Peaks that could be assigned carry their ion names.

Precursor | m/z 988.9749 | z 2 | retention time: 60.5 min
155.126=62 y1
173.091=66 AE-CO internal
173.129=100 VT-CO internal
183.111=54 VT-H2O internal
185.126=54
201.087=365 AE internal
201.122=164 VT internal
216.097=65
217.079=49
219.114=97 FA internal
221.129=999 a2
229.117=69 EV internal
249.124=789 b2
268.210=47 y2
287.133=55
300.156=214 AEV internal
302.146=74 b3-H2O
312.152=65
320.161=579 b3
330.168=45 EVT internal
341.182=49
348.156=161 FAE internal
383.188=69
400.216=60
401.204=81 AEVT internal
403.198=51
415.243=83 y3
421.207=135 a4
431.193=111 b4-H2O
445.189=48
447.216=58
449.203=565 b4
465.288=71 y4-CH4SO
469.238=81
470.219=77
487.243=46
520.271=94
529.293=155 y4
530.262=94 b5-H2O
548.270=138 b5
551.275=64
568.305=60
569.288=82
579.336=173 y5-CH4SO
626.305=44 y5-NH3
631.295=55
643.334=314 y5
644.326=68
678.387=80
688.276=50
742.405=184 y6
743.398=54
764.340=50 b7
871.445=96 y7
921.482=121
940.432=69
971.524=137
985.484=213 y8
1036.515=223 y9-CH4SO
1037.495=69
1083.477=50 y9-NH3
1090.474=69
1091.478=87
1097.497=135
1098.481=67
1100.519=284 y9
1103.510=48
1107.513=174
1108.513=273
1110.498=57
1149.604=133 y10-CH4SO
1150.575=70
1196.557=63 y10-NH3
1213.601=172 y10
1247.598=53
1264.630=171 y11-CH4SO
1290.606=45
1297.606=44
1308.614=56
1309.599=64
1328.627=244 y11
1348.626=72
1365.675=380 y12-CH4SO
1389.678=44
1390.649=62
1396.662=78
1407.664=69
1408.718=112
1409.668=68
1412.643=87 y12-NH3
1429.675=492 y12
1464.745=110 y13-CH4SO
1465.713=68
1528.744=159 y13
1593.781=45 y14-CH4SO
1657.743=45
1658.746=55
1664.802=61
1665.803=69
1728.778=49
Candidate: TFAEVTDLDNEVNNM(+15.99)LK(+8.01), near certain
Molecular formula: C77[13C]6H133N19[15N]2O32S
Theoretical neutral mass: 1975.9288 Da
Error: +3.2 ppm
Explained intensity: 70%
Order not shown by the fragments: T1-F2

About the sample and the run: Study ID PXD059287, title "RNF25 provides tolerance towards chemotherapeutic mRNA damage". Source organism: Homo sapiens. Protease for the digest: trypsin. Mass spectrometer: Q Exactive Plus. Fragmentation method: HCD.